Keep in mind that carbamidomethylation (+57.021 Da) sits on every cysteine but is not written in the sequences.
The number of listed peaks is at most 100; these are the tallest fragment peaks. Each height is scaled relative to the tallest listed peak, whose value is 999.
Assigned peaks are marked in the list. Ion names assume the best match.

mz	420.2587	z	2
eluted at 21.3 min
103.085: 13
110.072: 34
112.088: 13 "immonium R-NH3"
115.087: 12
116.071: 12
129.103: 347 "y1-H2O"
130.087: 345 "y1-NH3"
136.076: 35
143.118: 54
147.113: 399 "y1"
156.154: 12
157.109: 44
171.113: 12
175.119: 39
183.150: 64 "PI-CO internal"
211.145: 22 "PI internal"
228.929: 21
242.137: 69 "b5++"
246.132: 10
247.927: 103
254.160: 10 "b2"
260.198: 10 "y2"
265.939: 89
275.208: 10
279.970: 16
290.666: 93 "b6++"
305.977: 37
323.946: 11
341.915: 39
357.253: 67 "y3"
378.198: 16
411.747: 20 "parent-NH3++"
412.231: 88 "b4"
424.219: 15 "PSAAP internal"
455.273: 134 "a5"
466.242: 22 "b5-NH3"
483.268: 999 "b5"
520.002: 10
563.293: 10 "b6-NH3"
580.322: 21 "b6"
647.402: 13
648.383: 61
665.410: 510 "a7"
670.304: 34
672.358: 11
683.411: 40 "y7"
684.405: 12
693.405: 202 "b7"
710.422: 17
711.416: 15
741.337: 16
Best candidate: RPSAAPIK
Match probability: 0.99
Close rivals: none found
Theoretical neutral mass: 838.5025 Da | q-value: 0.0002 | Protein match: Cytoskeleton-associated protein 5 (CKAP5, Q14008) | Protein's organism: Homo sapiens | Precursor neutral mass: 838.503 Da

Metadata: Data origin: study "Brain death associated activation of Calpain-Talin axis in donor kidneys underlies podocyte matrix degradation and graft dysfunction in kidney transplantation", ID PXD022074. The sample was obtained from Homo sapiens. Proteolysis was carried out with trypsin. The peptides were measured on Q Exactive HF.